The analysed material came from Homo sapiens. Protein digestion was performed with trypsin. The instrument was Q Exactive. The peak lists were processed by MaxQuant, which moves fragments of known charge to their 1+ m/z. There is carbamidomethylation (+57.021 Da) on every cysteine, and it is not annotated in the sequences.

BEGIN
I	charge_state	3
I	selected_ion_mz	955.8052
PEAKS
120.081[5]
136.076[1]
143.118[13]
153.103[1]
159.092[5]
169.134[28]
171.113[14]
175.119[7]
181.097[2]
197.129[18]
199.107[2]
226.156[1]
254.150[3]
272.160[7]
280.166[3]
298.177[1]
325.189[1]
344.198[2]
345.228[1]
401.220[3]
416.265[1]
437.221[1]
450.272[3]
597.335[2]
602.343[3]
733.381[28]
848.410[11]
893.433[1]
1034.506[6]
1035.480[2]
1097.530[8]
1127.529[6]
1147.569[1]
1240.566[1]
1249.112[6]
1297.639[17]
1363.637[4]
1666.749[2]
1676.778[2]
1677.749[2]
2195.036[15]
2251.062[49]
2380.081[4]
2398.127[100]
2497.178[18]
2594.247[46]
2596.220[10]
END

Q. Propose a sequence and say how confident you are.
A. GLTPVFGPYTRPSESELWDMWAGIR
P(correct): 99%

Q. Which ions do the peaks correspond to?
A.
2398.127 → y20+
2251.062 → y19+
2594.247 → y22+
733.381 → y6+
169.134 → internal PV-CO
2497.178 → y21+
197.129 → internal PV
1297.639 → y22++
171.113 → b2+
143.118 → a2+
848.410 → y7+
1097.530 → y18++
175.119 → y1+
272.160 → b3+
1034.506 → y8+
1249.112 → y21++
120.081 → imm(F)
159.092 → imm(W)
1363.637 → y11+
2380.081 → y20-H2O+
401.220 → internal PVFG
280.166 → internal TPV-H2O
450.272 → b5-H2O+
602.343 → y5+
254.150 → b3-H2O+
344.198 → internal PVF
181.097 → internal TP-H2O
199.107 → internal TP
1676.778 → y14+
597.335 → b6-H2O+
1147.569 → y9+
136.076 → imm(Y)
298.177 → internal TPV
416.265 → y4+
345.228 → y3+
153.103 → b2-H2O+

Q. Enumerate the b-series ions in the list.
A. b2 and b3.

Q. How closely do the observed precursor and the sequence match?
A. Theoretical m/z = 955.8058, thus error = -0.6 ppm.

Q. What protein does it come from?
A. Mesoderm-specific transcript homolog protein (MEST, Q5EB52), residues 216 to 240.